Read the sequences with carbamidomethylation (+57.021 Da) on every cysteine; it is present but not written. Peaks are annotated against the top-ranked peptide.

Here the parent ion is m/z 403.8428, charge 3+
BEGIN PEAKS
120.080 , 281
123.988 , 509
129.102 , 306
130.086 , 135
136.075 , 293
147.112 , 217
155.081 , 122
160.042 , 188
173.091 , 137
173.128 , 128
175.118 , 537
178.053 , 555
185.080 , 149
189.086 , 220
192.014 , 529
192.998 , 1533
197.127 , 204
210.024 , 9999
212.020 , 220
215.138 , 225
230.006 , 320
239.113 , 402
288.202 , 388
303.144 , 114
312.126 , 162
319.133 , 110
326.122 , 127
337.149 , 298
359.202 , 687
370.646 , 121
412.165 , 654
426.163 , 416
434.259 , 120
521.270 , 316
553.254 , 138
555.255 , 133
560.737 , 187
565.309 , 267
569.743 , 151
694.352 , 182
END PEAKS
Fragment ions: none
What it could be: none found
Neutral mass: 1208.507 Da

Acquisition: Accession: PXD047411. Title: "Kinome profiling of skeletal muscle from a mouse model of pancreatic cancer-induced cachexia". The sample is from Mus musculus. Proteolysis: trypsin. Fragmentation was carried out by HCD, with Q Exactive HF as the instrument.